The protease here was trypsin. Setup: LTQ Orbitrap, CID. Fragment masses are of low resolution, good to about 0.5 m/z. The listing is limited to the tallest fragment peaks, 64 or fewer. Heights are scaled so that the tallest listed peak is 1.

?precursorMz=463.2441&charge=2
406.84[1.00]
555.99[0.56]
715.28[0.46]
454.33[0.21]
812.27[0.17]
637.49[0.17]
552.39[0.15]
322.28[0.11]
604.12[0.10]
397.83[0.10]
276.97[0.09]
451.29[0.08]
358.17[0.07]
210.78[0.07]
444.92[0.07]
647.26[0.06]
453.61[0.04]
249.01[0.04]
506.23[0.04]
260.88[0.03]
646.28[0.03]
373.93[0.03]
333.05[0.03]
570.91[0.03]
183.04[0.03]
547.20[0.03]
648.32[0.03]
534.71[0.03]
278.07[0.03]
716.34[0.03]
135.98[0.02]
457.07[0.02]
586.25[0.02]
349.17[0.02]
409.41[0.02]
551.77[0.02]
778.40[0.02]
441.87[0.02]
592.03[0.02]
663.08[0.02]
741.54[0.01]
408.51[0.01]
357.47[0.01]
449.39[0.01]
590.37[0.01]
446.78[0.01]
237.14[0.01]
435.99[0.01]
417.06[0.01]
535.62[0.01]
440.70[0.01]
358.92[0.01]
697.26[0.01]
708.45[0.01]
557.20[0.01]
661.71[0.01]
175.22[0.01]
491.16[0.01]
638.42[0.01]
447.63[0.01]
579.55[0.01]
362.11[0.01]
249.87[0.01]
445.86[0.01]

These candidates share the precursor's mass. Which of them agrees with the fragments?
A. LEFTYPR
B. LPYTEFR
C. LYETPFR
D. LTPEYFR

Selected: B, LPYTEFR. Matches among the b and y ions: 4 for A, 12 for B, 7 for C and 5 for D.

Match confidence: 99%
Peak labels:
mz,ion
322.28,y_2
451.29,y_3
552.39,y_4
276.97,y_4++
715.28,y_5
358.17,y_5++
812.27,y_6
406.84,y_6++
373.93,b_3
604.12,b_5
397.83,y_6-H2O++
457.07,b_4-H2O
586.25,b_5-H2O
183.04,a_2
454.33,p-H2O++
135.98,immonium Y
716.34,y_5 M+1